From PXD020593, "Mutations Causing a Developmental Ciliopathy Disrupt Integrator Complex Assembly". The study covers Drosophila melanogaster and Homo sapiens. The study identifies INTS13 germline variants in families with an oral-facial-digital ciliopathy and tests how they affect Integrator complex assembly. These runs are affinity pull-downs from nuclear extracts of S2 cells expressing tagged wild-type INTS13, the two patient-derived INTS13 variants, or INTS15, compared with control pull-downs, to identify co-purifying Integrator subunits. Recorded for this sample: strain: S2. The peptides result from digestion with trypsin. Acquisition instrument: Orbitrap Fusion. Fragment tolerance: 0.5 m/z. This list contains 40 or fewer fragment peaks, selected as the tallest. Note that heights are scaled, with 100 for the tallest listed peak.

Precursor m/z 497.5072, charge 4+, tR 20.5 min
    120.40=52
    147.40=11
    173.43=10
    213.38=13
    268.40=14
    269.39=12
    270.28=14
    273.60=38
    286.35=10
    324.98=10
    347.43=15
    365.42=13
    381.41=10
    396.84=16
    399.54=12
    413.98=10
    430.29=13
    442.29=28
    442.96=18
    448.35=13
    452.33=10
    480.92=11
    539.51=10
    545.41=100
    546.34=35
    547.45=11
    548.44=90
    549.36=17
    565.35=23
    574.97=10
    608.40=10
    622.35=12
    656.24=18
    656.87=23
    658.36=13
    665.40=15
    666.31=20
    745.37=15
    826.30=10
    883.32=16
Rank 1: RAHSITC[+57.0215]GPDFSLPTSIK
Certainty: 99%
PTMs: carbamidomethylation on C7; Chemical formula: C86H139N25O27S; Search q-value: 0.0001; Taxon: Drosophila melanogaster
Fragment annotation:
    120.40=52 (immonium F)
    147.40=11 (?)
    173.43=10 (?)
    213.38=13 (?)
    268.40=14 (?)
    269.39=12 (?)
    270.28=14 (?)
    273.60=38 (y5++)
    286.35=10 (?)
    324.98=10 (?)
    347.43=15 (y3+)
    365.42=13 (b3+)
    381.41=10 (?)
    396.84=16 (?)
    399.54=12 (?)
    413.98=10 (b7++)
    430.29=13 (y4-H2O+)
    442.29=28 (b8++)
    442.96=18 (?)
    448.35=13 (y4+)
    452.33=10 (b4+)
    480.92=11 (?)
    539.51=10 (b10-H2O++)
    545.41=100 (y5+)
    546.34=35 (y5+ 13C)
    547.45=11 (?)
    548.44=90 (b10++)
    549.36=17 (?)
    565.35=23 (b5+)
    574.97=10 (?)
    608.40=10 (?)
    622.35=12 (?)
    656.24=18 (?)
    656.87=23 (?)
    658.36=13 (y6+)
    665.40=15 (b12++)
    666.31=20 (b6+)
    745.37=15 (y7+)
    826.30=10 (b7+)
    883.32=16 (b8+)